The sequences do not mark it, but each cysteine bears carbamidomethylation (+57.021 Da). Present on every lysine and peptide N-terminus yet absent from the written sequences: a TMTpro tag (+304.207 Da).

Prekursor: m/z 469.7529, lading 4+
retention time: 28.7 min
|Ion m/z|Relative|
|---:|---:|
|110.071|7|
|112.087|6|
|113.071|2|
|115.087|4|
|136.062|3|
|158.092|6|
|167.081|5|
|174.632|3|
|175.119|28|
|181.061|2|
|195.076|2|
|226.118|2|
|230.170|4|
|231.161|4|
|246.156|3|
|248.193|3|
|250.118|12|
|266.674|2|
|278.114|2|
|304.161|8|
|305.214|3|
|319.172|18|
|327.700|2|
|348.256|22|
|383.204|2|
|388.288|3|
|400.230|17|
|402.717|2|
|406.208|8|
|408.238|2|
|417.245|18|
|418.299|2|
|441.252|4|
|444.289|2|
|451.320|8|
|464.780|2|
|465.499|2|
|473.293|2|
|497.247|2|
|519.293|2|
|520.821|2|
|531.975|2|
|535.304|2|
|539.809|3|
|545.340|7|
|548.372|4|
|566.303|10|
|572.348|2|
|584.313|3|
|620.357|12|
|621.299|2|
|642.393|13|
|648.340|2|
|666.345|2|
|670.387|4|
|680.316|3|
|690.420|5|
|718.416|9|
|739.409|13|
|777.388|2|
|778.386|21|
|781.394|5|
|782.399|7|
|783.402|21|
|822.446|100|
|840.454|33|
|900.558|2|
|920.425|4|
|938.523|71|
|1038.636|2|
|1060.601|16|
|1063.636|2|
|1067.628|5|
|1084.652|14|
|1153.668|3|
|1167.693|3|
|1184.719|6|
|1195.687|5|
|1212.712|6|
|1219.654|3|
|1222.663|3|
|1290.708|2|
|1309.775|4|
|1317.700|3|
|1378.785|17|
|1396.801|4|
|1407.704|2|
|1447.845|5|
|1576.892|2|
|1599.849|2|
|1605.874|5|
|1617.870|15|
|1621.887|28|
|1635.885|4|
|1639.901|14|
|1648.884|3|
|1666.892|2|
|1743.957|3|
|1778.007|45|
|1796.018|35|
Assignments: imm(R-NH3) 112.087; y1-NH3 158.092; y1 175.119; b1++ 231.161; intact tag 305.214; y3-NH3 383.204; y3 400.230; b4++ 408.238; b5++ 464.780; p-NH3++++ 465.499; y5-H3PO4 566.303; b2-NH3 572.348; a3 690.420; b3 718.416; y9-H3PO4 1060.601; b6-NH3 1067.628; b6 1084.652; a7 1184.719; b7-NH3 1195.687; b7 1212.712; b8 1309.775; y11-H3PO4 1317.700; b9-H3PO4 1378.785
Possible identities:
1. RQEPLRQPS(+79.97)PQR	0.99
Formula: C70[13C]7H132N25[15N]2O25P
Calculated mass: 1874.9801 Da
Bonds covered: 9 of 11
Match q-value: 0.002

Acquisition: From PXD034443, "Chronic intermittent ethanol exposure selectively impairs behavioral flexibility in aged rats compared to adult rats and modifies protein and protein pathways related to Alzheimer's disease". Organism: Rattus norvegicus. The sample: material: hippocampus; time: aged (70 weeks old at start); extract: phosphopeptide enrichment; tmt mix: ethanol gavage and water gavage rats; fraction: 11. Protease for the digest: trypsin. Instrument of acquisition: Q Exactive HF.